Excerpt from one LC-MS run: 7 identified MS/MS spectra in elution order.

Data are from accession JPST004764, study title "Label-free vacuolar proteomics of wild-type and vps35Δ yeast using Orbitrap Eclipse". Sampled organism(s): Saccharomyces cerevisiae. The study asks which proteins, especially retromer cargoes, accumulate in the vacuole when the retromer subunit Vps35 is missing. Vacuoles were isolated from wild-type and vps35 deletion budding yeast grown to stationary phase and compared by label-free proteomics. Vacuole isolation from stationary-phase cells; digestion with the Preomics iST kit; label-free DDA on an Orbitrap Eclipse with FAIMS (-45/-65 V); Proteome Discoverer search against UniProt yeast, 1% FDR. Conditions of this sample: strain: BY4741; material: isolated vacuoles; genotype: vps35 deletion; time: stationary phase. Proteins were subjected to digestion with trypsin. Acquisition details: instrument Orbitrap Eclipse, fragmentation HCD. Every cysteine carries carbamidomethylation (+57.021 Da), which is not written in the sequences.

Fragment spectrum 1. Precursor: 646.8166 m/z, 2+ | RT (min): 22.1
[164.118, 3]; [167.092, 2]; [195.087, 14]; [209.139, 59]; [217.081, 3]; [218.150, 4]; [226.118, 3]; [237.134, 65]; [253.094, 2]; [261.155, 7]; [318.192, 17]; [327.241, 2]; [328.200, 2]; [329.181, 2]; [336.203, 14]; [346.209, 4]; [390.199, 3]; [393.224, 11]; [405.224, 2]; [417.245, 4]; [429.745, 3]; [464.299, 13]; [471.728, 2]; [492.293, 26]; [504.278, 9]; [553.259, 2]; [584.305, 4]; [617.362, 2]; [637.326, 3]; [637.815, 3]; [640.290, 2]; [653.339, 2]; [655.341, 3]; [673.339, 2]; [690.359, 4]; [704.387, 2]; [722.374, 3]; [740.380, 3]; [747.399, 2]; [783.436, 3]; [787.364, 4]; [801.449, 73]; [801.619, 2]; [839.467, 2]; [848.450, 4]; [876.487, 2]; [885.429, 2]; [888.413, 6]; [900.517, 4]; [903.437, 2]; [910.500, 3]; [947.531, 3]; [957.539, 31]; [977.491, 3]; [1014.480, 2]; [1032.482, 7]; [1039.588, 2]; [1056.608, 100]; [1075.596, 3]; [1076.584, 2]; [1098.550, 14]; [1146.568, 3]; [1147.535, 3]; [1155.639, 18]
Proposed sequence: HGPITFSYENK - 0.90
Elemental formula: C59H85N15O18
Identified fragments:
[164.118, 3] [n/a]; [167.092, 2] [a2]; [195.087, 14] [b2]; [209.139, 59] [n/a]; [217.081, 3] [n/a]; [218.150, 4] [n/a]; [226.118, 3] [n/a]; [237.134, 65] [n/a]; [253.094, 2] [n/a]; [261.155, 7] [y2]; [318.192, 17] [n/a]; [327.241, 2] [n/a]; [328.200, 2] [n/a]; [329.181, 2] [n/a]; [336.203, 14] [n/a]; [346.209, 4] [n/a]; [390.199, 3] [y3]; [393.224, 11] [n/a]; [405.224, 2] [b4]; [417.245, 4] [n/a]; [429.745, 3] [n/a]; [464.299, 13] [n/a]; [471.728, 2] [n/a]; [492.293, 26] [n/a]; [504.278, 9] [n/a]; [553.259, 2] [y4]; [584.305, 4] [n/a]; [617.362, 2] [n/a]; [637.326, 3] [n/a]; [637.815, 3] [precursor-H2O^2]; [640.290, 2] [y5]; [653.339, 2] [b6]; [655.341, 3] [n/a]; [673.339, 2] [n/a]; [690.359, 4] [n/a]; [704.387, 2] [n/a]; [722.374, 3] [b7-H2O]; [740.380, 3] [b7]; [747.399, 2] [n/a]; [783.436, 3] [n/a]; [787.364, 4] [y6]; [801.449, 73] [n/a]; [801.619, 2] [n/a]; [839.467, 2] [n/a]; [848.450, 4] [n/a]; [876.487, 2] [n/a]; [885.429, 2] [b8-H2O]; [888.413, 6] [y7]; [900.517, 4] [n/a]; [903.437, 2] [b8]; [910.500, 3] [n/a]; [947.531, 3] [n/a]; [957.539, 31] [n/a]; [977.491, 3] [n/a]; [1014.480, 2] [b9-H2O]; [1032.482, 7] [b9]; [1039.588, 2] [n/a]; [1056.608, 100] [n/a]; [1075.596, 3] [n/a]; [1076.584, 2] [n/a]; [1098.550, 14] [y9]; [1146.568, 3] [n/a]; [1147.535, 3] [n/a]; [1155.639, 18] [n/a]

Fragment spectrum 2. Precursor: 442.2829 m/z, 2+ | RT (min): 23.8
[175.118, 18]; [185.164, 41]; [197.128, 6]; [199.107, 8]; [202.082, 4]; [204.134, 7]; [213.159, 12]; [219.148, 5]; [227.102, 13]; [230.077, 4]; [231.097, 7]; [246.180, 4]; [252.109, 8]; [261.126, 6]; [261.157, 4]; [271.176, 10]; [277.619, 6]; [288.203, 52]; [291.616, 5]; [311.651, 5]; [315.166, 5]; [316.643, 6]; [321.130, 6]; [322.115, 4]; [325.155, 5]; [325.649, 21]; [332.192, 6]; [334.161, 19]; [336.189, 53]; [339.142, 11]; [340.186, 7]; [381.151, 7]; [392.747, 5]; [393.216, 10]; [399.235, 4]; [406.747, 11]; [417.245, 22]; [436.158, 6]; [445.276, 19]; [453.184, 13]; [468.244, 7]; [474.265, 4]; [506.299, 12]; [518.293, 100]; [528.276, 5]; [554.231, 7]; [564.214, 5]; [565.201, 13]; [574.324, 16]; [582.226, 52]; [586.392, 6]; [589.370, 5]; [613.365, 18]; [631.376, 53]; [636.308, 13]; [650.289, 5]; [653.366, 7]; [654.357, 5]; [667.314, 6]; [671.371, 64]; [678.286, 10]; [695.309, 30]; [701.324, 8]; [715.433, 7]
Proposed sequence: VPILVTNK - 0.85
Elemental formula: C41H74N10O11
Identified fragments:
[175.118, 18] [n/a]; [185.164, 41] [n/a]; [197.128, 6] [b2]; [199.107, 8] [n/a]; [202.082, 4] [n/a]; [204.134, 7] [n/a]; [213.159, 12] [n/a]; [219.148, 5] [n/a]; [227.102, 13] [n/a]; [230.077, 4] [n/a]; [231.097, 7] [n/a]; [246.180, 4] [n/a]; [252.109, 8] [n/a]; [261.126, 6] [n/a]; [261.157, 4] [y2]; [271.176, 10] [n/a]; [277.619, 6] [n/a]; [288.203, 52] [n/a]; [291.616, 5] [n/a]; [311.651, 5] [n/a]; [315.166, 5] [n/a]; [316.643, 6] [n/a]; [321.130, 6] [n/a]; [322.115, 4] [n/a]; [325.155, 5] [n/a]; [325.649, 21] [n/a]; [332.192, 6] [n/a]; [334.161, 19] [n/a]; [336.189, 53] [n/a]; [339.142, 11] [n/a]; [340.186, 7] [n/a]; [381.151, 7] [n/a]; [392.747, 5] [y7^2]; [393.216, 10] [n/a]; [399.235, 4] [n/a]; [406.747, 11] [n/a]; [417.245, 22] [n/a]; [436.158, 6] [n/a]; [445.276, 19] [n/a]; [453.184, 13] [n/a]; [468.244, 7] [n/a]; [474.265, 4] [n/a]; [506.299, 12] [n/a]; [518.293, 100] [n/a]; [528.276, 5] [n/a]; [554.231, 7] [n/a]; [564.214, 5] [n/a]; [565.201, 13] [n/a]; [574.324, 16] [n/a]; [582.226, 52] [n/a]; [586.392, 6] [n/a]; [589.370, 5] [n/a]; [613.365, 18] [n/a]; [631.376, 53] [n/a]; [636.308, 13] [n/a]; [650.289, 5] [n/a]; [653.366, 7] [n/a]; [654.357, 5] [n/a]; [667.314, 6] [n/a]; [671.371, 64] [n/a]; [678.286, 10] [n/a]; [695.309, 30] [n/a]; [701.324, 8] [n/a]; [715.433, 7] [n/a]

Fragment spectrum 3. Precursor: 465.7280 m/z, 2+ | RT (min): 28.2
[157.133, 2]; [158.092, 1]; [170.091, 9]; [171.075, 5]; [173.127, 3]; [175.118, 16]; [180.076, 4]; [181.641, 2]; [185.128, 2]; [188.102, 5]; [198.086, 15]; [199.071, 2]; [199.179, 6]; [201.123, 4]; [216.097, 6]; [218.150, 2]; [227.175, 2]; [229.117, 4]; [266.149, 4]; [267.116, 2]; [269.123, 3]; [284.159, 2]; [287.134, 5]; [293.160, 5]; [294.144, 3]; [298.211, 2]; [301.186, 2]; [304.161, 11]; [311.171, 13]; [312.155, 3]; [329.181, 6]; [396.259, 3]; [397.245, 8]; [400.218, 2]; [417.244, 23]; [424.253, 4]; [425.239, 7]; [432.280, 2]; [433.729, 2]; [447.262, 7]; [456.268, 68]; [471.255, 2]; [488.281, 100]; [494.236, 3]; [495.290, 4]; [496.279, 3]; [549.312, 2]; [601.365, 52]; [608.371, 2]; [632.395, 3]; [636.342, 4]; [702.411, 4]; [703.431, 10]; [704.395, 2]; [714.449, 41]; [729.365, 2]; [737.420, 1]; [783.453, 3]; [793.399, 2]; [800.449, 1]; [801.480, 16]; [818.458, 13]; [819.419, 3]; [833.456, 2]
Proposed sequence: M(+15.99)FSFVQR - 0.90
Elemental formula: C42H63N11O11S
Identified fragments:
[157.133, 2] [n/a]; [158.092, 1] [y1-NH3]; [170.091, 9] [n/a]; [171.075, 5] [n/a]; [173.127, 3] [n/a]; [175.118, 16] [y1]; [180.076, 4] [n/a]; [181.641, 2] [n/a]; [185.128, 2] [n/a]; [188.102, 5] [n/a]; [198.086, 15] [n/a]; [199.071, 2] [n/a]; [199.179, 6] [n/a]; [201.123, 4] [n/a]; [216.097, 6] [n/a]; [218.150, 2] [n/a]; [227.175, 2] [n/a]; [229.117, 4] [n/a]; [266.149, 4] [n/a]; [267.116, 2] [a2]; [269.123, 3] [n/a]; [284.159, 2] [n/a]; [287.134, 5] [n/a]; [293.160, 5] [n/a]; [294.144, 3] [n/a]; [298.211, 2] [n/a]; [301.186, 2] [n/a]; [304.161, 11] [n/a]; [311.171, 13] [n/a]; [312.155, 3] [n/a]; [329.181, 6] [n/a]; [396.259, 3] [n/a]; [397.245, 8] [n/a]; [400.218, 2] [n/a]; [417.244, 23] [n/a]; [424.253, 4] [n/a]; [425.239, 7] [n/a]; [432.280, 2] [n/a]; [433.729, 2] [precursor-CH4SO^2]; [447.262, 7] [n/a]; [456.268, 68] [n/a]; [471.255, 2] [n/a]; [488.281, 100] [n/a]; [494.236, 3] [n/a]; [495.290, 4] [n/a]; [496.279, 3] [n/a]; [549.312, 2] [y4]; [601.365, 52] [n/a]; [608.371, 2] [n/a]; [632.395, 3] [n/a]; [636.342, 4] [y5]; [702.411, 4] [n/a]; [703.431, 10] [n/a]; [704.395, 2] [n/a]; [714.449, 41] [n/a]; [729.365, 2] [n/a]; [737.420, 1] [n/a]; [783.453, 3] [n/a]; [793.399, 2] [n/a]; [800.449, 1] [n/a]; [801.480, 16] [n/a]; [818.458, 13] [n/a]; [819.419, 3] [n/a]; [833.456, 2] [n/a]
Probable co-eluting peptide: QSLIAIER, 2+, precursor 465.27. Ions: 216.097 -> b2, 304.161 -> y2, 329.181 -> b3, 417.244 -> y3, 488.281 -> y4, 601.365 -> y5, 714.449 -> y6, 801.480 -> y7

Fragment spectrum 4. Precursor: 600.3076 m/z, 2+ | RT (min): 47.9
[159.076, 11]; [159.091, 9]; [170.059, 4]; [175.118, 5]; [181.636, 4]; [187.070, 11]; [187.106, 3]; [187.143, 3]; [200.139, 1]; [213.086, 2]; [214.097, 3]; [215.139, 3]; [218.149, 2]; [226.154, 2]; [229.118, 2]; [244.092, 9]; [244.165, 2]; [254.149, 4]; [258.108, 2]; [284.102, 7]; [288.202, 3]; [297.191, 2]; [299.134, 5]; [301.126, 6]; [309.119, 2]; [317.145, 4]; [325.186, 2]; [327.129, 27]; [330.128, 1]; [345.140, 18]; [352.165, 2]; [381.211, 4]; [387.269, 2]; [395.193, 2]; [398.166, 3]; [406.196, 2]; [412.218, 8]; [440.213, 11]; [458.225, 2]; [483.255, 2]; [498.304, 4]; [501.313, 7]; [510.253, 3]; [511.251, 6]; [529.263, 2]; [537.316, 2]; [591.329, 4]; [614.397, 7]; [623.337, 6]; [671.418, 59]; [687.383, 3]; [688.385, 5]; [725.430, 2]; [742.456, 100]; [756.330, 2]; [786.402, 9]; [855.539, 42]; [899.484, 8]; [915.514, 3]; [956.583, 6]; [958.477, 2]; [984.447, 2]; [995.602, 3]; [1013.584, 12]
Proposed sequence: WNIYLEYAK - 0.90
Elemental formula: C59H82N12O15
Identified fragments:
[159.076, 11] [n/a]; [159.091, 9] [imm W]; [170.059, 4] [n/a]; [175.118, 5] [n/a]; [181.636, 4] [n/a]; [187.070, 11] [n/a]; [187.106, 3] [n/a]; [187.143, 3] [n/a]; [200.139, 1] [y2-H2O]; [213.086, 2] [n/a]; [214.097, 3] [n/a]; [215.139, 3] [n/a]; [218.149, 2] [y2]; [226.154, 2] [n/a]; [229.118, 2] [n/a]; [244.092, 9] [n/a]; [244.165, 2] [n/a]; [254.149, 4] [n/a]; [258.108, 2] [n/a]; [284.102, 7] [b2-NH3]; [288.202, 3] [n/a]; [297.191, 2] [n/a]; [299.134, 5] [n/a]; [301.126, 6] [b2]; [309.119, 2] [n/a]; [317.145, 4] [n/a]; [325.186, 2] [n/a]; [327.129, 27] [n/a]; [330.128, 1] [n/a]; [345.140, 18] [n/a]; [352.165, 2] [n/a]; [381.211, 4] [y3]; [387.269, 2] [n/a]; [395.193, 2] [n/a]; [398.166, 3] [n/a]; [406.196, 2] [n/a]; [412.218, 8] [n/a]; [440.213, 11] [n/a]; [458.225, 2] [n/a]; [483.255, 2] [n/a]; [498.304, 4] [n/a]; [501.313, 7] [n/a]; [510.253, 3] [y4]; [511.251, 6] [n/a]; [529.263, 2] [n/a]; [537.316, 2] [n/a]; [591.329, 4] [n/a]; [614.397, 7] [n/a]; [623.337, 6] [y5]; [671.418, 59] [n/a]; [687.383, 3] [n/a]; [688.385, 5] [n/a]; [725.430, 2] [n/a]; [742.456, 100] [n/a]; [756.330, 2] [n/a]; [786.402, 9] [y6]; [855.539, 42] [n/a]; [899.484, 8] [y7]; [915.514, 3] [n/a]; [956.583, 6] [n/a]; [958.477, 2] [n/a]; [984.447, 2] [n/a]; [995.602, 3] [n/a]; [1013.584, 12] [n/a]

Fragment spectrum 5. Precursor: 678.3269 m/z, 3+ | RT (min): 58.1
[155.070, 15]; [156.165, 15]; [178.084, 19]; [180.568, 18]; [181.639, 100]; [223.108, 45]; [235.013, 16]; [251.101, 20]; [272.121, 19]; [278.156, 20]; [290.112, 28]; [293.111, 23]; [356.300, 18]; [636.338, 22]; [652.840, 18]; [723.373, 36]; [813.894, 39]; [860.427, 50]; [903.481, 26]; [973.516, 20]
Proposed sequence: YSGVDVYEFIHSTGSIMK - 0.90
Elemental formula: C92H137N21O29S
Identified fragments:
[155.070, 15] [n/a]; [156.165, 15] [n/a]; [178.084, 19] [n/a]; [180.568, 18] [n/a]; [181.639, 100] [n/a]; [223.108, 45] [a2]; [235.013, 16] [n/a]; [251.101, 20] [b2]; [272.121, 19] [internal-GVD]; [278.156, 20] [y2]; [290.112, 28] [b3-H2O]; [293.111, 23] [internal-YE]; [356.300, 18] [n/a]; [636.338, 22] [y6]; [652.840, 18] [n/a]; [723.373, 36] [y7]; [813.894, 39] [y14^2]; [860.427, 50] [y8]; [903.481, 26] [n/a]; [973.516, 20] [y9]

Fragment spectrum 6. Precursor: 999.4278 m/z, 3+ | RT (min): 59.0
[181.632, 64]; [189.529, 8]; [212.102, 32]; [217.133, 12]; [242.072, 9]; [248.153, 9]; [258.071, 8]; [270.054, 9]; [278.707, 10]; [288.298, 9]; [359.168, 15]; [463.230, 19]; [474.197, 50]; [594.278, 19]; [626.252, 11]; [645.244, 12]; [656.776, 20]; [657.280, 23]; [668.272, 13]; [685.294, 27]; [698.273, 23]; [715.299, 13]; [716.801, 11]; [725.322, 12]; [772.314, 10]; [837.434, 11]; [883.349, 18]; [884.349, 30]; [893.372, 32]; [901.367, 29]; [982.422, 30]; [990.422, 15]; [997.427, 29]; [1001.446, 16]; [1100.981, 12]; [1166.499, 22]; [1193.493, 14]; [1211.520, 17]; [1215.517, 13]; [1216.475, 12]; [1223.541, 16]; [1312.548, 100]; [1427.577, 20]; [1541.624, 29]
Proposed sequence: QQDGSQAGEVPNPFNDPSMSNAMMNMAK - 0.90
Elemental formula: C121H190N36O45S4
Identified fragments:
[181.632, 64] [n/a]; [189.529, 8] [n/a]; [212.102, 32] [internal-PN]; [217.133, 12] [n/a]; [242.072, 9] [n/a]; [248.153, 9] [n/a]; [258.071, 8] [n/a]; [270.054, 9] [n/a]; [278.707, 10] [n/a]; [288.298, 9] [n/a]; [359.168, 15] [internal-NPF]; [463.230, 19] [y4]; [474.197, 50] [internal-PFND]; [594.278, 19] [y5]; [626.252, 11] [b6-H2O]; [645.244, 12] [n/a]; [656.776, 20] [y12^2]; [657.280, 23] [y12^2 13C]; [668.272, 13] [n/a]; [685.294, 27] [internal-PNPFND]; [698.273, 23] [b7-NH3]; [715.299, 13] [b7]; [716.801, 11] [n/a]; [725.322, 12] [y6]; [772.314, 10] [b8]; [837.434, 11] [n/a]; [883.349, 18] [b9-H2O]; [884.349, 30] [b9-NH3]; [893.372, 32] [y16^2]; [901.367, 29] [b9]; [982.422, 30] [b10-H2O]; [990.422, 15] [y18-NH3^2]; [997.427, 29] [y9]; [1001.446, 16] [n/a]; [1100.981, 12] [n/a]; [1166.499, 22] [n/a]; [1193.493, 14] [n/a]; [1211.520, 17] [b12]; [1215.517, 13] [y11]; [1216.475, 12] [n/a]; [1223.541, 16] [n/a]; [1312.548, 100] [y12]; [1427.577, 20] [y13]; [1541.624, 29] [y14]

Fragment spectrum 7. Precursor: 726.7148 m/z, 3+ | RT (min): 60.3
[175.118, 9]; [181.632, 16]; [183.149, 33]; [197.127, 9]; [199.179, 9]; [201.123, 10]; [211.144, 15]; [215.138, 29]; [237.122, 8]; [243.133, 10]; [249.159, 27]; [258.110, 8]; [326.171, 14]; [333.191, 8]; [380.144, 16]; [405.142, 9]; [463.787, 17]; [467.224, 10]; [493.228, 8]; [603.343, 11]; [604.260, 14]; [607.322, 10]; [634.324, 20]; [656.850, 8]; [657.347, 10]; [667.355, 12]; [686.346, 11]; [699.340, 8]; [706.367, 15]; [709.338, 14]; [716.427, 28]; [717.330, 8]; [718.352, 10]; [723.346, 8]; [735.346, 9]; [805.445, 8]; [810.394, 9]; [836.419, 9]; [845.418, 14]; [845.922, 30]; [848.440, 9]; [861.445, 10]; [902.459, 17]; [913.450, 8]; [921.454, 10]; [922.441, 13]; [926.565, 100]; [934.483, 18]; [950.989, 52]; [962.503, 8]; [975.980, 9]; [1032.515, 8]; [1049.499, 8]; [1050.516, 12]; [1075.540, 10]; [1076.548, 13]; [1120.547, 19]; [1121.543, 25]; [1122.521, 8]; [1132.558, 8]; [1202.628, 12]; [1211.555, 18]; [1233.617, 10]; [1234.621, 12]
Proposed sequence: ELTYDLLQEM(+15.99)PLLNQTIK - 0.90
Elemental formula: C97H160N22O32S
Identified fragments:
[175.118, 9] [n/a]; [181.632, 16] [n/a]; [183.149, 33] [n/a]; [197.127, 9] [n/a]; [199.179, 9] [n/a]; [201.123, 10] [n/a]; [211.144, 15] [n/a]; [215.138, 29] [a2]; [237.122, 8] [n/a]; [243.133, 10] [b2]; [249.159, 27] [n/a]; [258.110, 8] [n/a]; [326.171, 14] [b3-H2O]; [333.191, 8] [n/a]; [380.144, 16] [internal-TYD]; [405.142, 9] [internal-QEM(+15.99)]; [463.787, 17] [y8^2]; [467.224, 10] [n/a]; [493.228, 8] [internal-LTYD]; [603.343, 11] [y5]; [604.260, 14] [b5-H2O]; [607.322, 10] [n/a]; [634.324, 20] [n/a]; [656.850, 8] [y11-H2O^2]; [657.347, 10] [y11-NH3^2]; [667.355, 12] [n/a]; [686.346, 11] [n/a]; [699.340, 8] [n/a]; [706.367, 15] [n/a]; [709.338, 14] [n/a]; [716.427, 28] [y6]; [717.330, 8] [n/a]; [718.352, 10] [n/a]; [723.346, 8] [n/a]; [735.346, 9] [b6]; [805.445, 8] [n/a]; [810.394, 9] [n/a]; [836.419, 9] [n/a]; [845.418, 14] [n/a]; [845.922, 30] [n/a]; [848.440, 9] [b7]; [861.445, 10] [n/a]; [902.459, 17] [n/a]; [913.450, 8] [n/a]; [921.454, 10] [n/a]; [922.441, 13] [n/a]; [926.565, 100] [y8]; [934.483, 18] [n/a]; [950.989, 52] [n/a]; [962.503, 8] [n/a]; [975.980, 9] [n/a]; [1032.515, 8] [n/a]; [1049.499, 8] [n/a]; [1050.516, 12] [n/a]; [1075.540, 10] [n/a]; [1076.548, 13] [n/a]; [1120.547, 19] [n/a]; [1121.543, 25] [n/a]; [1122.521, 8] [n/a]; [1132.558, 8] [n/a]; [1202.628, 12] [y10]; [1211.555, 18] [n/a]; [1233.617, 10] [n/a]; [1234.621, 12] [n/a]